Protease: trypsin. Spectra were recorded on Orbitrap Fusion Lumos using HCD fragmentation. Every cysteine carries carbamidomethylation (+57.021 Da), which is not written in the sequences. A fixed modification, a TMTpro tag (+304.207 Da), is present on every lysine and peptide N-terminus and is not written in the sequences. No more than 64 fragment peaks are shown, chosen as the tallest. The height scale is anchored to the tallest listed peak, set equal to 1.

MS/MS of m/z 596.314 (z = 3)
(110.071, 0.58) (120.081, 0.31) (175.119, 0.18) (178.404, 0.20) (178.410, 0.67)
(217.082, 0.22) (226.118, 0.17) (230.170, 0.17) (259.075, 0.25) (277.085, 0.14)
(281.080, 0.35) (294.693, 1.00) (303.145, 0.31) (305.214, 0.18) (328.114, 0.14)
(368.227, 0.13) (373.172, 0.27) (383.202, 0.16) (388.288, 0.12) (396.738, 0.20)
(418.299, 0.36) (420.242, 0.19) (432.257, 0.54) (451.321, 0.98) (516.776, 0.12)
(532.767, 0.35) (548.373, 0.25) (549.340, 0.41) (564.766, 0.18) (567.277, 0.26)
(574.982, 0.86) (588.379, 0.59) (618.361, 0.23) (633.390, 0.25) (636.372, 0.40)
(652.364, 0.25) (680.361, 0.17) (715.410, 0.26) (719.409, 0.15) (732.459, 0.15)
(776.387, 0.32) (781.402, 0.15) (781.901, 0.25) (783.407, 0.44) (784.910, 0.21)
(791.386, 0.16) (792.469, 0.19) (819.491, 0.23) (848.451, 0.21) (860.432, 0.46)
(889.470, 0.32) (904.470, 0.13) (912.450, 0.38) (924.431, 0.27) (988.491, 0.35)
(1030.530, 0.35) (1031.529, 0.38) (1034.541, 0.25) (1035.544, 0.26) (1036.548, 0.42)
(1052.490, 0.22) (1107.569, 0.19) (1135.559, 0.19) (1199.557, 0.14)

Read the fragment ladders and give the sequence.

The 3+ precursor at m/z 596.314 corresponds to a neutral mass of 1785.920 Da.

In the y series, reading runs from the C-terminus and begins at water plus a proton (19.018):
y1 451.321: +432.303 = K(+304.21)
y2 588.379: +137.058 = H
y4 792.469: +204.090 = a gap (could be F + G, in either order)
y? 1107.569: +315.100 = a stretch of undetermined residues
Step from the final y ion to the whole peptide (MH+): 679.36 = a stretch of undetermined residues

b series read N-terminus first; origin at a proton (1.007):
b1 420.242: +419.235 = D with the terminal +304.21
b2 567.277: +147.035 = M(+15.99)
b3 680.361: +113.084 = L/I
b5 924.431: +244.070 = a gap (could be D + E, or M(+15.99) + P, in either order)
b? 1052.490: +128.059 = a gap (could be Q, or A + G, in either order)
b? 1199.557: +147.067 = F
Last b ion to whole peptide (MH+, less water): 569.36 = a gap (could be H + K(+304.21), in either order)

The complement of y 792.469 lies 71.03 from b 924.431: A
The complement of y 792.469 lies 57.02 from b 1052.490: G

From these steps alone: DM[Oxidation]L<244.070>AGFHK. L is written for L/I.

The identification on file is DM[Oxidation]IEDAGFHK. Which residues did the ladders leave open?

244.070 = ED (calculated 244.070)
Its calculated mass is 1785.922 Da, and the precursor gives 1785.920.

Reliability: confident, 99%
Matched peaks: 110.071 is imm. H, 120.081 is imm. F, 294.693 is y2(2+), 305.214 is cleaved tag, 368.227 is y3(2+), 396.738 is y4(2+), 420.242 is b1, 432.257 is y5(2+), 451.321 is y1, 567.277 is b2, 574.982 is precursor-CH4SO(3+), 588.379 is y2, 652.364 is a3, 680.361 is b3, 791.386 is b4-H2O, 792.469 is y4, 860.432 is b5-CH4SO, 924.431 is b5, 988.491 is b7-CH4SO, 1052.490 is b7, 1107.569 is y7, 1135.559 is b8-CH4SO, 1199.557 is b8